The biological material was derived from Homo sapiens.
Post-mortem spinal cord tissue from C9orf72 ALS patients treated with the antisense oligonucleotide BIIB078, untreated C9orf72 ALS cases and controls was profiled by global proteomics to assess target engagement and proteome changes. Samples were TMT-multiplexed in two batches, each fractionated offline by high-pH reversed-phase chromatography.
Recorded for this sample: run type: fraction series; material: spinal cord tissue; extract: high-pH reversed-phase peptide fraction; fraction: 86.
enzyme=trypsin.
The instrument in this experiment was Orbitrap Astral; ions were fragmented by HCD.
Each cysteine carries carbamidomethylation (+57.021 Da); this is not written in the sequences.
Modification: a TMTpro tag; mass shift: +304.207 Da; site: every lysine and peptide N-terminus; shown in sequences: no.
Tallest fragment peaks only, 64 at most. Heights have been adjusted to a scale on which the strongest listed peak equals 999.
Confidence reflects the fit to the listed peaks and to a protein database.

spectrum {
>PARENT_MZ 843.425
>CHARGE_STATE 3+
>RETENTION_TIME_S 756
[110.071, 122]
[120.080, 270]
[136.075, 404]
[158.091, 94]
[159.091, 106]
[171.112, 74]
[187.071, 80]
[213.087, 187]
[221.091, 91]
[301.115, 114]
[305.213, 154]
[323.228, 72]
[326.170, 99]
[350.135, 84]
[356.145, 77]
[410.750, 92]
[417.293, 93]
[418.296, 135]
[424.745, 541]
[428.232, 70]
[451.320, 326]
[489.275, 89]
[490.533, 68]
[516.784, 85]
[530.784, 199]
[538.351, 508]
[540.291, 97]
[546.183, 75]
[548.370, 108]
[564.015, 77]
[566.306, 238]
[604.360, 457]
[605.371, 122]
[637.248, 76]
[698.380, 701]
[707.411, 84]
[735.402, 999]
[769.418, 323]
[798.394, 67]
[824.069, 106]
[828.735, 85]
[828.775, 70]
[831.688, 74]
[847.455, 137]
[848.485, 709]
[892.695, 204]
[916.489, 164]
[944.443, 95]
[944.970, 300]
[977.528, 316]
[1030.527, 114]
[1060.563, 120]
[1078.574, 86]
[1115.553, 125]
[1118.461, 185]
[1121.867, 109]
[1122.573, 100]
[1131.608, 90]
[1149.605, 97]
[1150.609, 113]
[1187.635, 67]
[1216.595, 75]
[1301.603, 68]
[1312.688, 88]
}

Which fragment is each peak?
451.320 = y1 +K; 538.351 = y2 +S; 698.380 = y3 +C; 769.418 = y4 +A; 916.489 = y5 +F; 1030.527 = y6 +N; 1216.595 = y8 +GE; 418.296 = b1 +L; 604.360 = b3 +GE; 735.402 = b4 +M; 848.485 = b5 +I; 977.528 = b6 +E; 1078.574 = b7 +T; 1149.605 = b8 +A; 1060.563 = b7-H2O; 1131.608 = b8-H2O; 707.411 = a4; 187.071 = int. GE; 221.091 = int. YG; 301.115 = int. GEN; 350.135 = int. YGE; 120.080 = Imm-F; 136.075 = Imm-Y; 305.213 = tag ion; 1150.609 = b8 iso1

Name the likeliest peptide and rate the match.
LGEMIETAYGENFACSK (prob. 99%)

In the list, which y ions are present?
y1, y2, y3, y4, y5, y6 and y8.